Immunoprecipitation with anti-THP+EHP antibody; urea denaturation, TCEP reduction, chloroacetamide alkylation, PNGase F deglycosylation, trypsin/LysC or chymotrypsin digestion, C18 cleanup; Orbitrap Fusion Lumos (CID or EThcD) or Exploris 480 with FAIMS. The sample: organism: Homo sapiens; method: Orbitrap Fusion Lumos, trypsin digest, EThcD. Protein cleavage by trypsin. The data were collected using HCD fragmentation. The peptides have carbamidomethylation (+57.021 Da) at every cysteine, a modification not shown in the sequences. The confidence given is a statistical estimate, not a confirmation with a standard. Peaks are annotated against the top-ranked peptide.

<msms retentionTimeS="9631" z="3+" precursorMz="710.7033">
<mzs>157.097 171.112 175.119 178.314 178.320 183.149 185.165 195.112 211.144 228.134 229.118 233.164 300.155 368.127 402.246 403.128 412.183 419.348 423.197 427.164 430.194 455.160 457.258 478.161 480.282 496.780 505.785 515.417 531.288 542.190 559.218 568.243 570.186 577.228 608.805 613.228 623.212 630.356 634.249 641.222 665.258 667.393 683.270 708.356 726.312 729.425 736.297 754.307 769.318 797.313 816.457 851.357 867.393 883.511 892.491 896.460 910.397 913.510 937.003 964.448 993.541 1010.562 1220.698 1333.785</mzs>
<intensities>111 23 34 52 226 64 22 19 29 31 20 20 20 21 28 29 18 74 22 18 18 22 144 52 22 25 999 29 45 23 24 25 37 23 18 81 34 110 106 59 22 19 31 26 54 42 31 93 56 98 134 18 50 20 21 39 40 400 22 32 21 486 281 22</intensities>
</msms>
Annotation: 157.097: b1, 175.119: y1, 183.149: int(IP-CO), 195.112: int(PP), 211.144: int(IP), 228.134: b2, 229.118: int(VE), 368.127: int(M[+15.9949]GY), 402.246: y3, 412.183: b4-H2O, 430.194: b4, 455.160: int(SM[+15.9949]GY), 457.258: y8^2, 480.282: int(PPSVV), 496.780: y9-H2O^2, 505.785: y9^2, 531.288: y4, 559.218: b5-H2O, 577.228: b5, 630.356: y5, 634.249: b6, 667.393: y12^2, 729.425: y6, 769.318: a7, 797.313: b7, 816.457: y7, 910.397: b8, 913.510: y8, 993.541: y9-NH3, 1010.562: y9, 1220.698: y11, 1333.785: y12
Leading candidate: [+43.0058]-IADSM[+15.9949]GYIPLPPSVVEQVR (90%)
Mods: carbamylation on the N-terminus and oxidation on M5 | Chemical formula: C94H152N24O30S | Monoisotopic mass: 2129.0827 Da | Precursor mass error: +2.5 ppm | Backbone bonds with an ion: 15 of 18 | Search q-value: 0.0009 | Precursor neutral mass: 2129.088 Da